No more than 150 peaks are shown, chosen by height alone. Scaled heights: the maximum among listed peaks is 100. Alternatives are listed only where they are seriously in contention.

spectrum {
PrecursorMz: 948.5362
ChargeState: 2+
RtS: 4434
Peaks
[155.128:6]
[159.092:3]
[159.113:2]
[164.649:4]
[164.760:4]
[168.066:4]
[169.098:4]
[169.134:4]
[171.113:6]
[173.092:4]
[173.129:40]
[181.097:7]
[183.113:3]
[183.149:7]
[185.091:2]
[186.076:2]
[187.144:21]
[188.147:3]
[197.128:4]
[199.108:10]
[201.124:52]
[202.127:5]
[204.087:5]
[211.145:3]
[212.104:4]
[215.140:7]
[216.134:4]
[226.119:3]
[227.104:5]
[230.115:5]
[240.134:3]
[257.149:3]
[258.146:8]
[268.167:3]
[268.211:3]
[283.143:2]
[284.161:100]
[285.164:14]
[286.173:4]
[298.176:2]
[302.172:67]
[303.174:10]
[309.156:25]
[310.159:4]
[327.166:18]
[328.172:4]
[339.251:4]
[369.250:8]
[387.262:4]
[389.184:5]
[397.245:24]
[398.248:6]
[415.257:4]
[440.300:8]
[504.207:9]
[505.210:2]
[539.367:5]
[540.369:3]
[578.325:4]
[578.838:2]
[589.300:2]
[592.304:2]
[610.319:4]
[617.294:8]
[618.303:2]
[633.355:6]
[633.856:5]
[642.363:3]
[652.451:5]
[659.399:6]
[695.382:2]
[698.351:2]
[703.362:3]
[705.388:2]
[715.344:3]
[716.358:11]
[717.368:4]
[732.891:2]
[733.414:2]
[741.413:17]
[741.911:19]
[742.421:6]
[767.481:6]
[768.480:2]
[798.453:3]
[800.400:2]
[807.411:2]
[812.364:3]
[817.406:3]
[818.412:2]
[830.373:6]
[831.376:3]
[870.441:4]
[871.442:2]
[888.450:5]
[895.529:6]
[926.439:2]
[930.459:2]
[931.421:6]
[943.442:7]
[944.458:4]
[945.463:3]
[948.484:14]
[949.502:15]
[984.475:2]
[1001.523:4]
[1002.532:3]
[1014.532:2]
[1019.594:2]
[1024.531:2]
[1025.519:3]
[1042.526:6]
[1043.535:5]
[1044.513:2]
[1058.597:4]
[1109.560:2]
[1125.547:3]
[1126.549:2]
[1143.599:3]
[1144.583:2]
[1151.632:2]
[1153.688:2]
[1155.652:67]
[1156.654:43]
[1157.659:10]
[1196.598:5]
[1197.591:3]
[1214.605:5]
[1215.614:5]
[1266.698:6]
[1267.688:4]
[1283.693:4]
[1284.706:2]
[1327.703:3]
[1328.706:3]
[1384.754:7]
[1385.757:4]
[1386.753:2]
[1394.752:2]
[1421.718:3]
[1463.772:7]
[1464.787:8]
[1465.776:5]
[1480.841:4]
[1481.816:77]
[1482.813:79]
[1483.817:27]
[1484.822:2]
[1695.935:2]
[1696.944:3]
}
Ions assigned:
y1 +K[Label:13C(6)15N(2)]	155.128
y2 +L	268.211
y3 +A	339.251
y4 +T	440.300
y5 +V	539.367
y6 +I	652.451
y7 +D	767.481
y8 +Q	895.529
y9 +Y	1058.597
y10 +P	1155.652
y10^2	578.325
y11 +Q	1283.693
y11^2	642.363
y12 +T	1384.754
y13 +P	1481.816
y15 +TI	1695.935
b2 +TV	201.124
b3 +T	302.172
b4 +I	415.257
b7 +PTQ	741.413
b9 +PY	1001.523
y11-17	1266.698
y11-18^2	633.355
y13-17	1464.787
y13-17^2	732.891
b2-18	183.113
b3-18	284.161
b4-18	397.245
a2	173.129
a4	387.262
PT-28 internal	171.113
TA internal	173.092
PT-18 internal	181.097
IP-28 internal	183.149
TI-28 internal	187.144
TI-18 internal	197.128
PT internal	199.108
IP internal	211.145
TQ-18 internal	212.104
TI internal	215.140
QP internal	226.119
TQ internal	230.115
PTQ-18 internal	309.156
PTQ internal	327.166
QPY internal	389.184
PYQD internal	504.207
PYQDI internal	617.294
PTQPYQ internal	715.344
PYQDIV internal	716.358
TI-28 internal+i	188.147
b2+i	202.127
b3-18+i	285.164
b3+i	303.174
PTQ-18 internal+i	310.159
PTQ internal+i	328.172
b4-18+i	398.248
PYQD internal+i	505.210
y5+i	540.369
PYQDI internal+i	618.303
y11-18^2+i	633.856
PYQDIV internal+i	717.368
b7+i	742.421
y7+i	768.480
b9+i	1002.532
y10+i	1156.654
y10+2i	1157.659
y11+i	1284.706
y12+i	1385.757
y12+2i	1386.753
y13+i	1482.813
y13+2i	1483.817
y13+3i	1484.822
y15+i	1696.944
Match: TVTIPTQPYQDIVTALK[Label:13C(6)15N(2)] (0.99)
Modified residues: a heavy SILAC label on K17
Formula: C80[13C]6H142N18[15N]2O27
Precursor error: +4.4 ppm
Share of listed intensity explained: 76%
Bond coverage: 15 of 16
Source protein: Wings apart-like protein homolog (WAPL, Q7Z5K2)
Order not fixed by the main ion series: T1-V2

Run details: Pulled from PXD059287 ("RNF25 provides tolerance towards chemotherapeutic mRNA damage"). Organism of origin: Homo sapiens. The sample: strain: HAP1; material: cells; dose: 5 µM; time: 4 hours; extract: diGly (ubiquitin remnant) peptide enrichment. Peptides were produced with trypsin as the protease. The instrument was Q Exactive Plus, and the fragmentation method was HCD.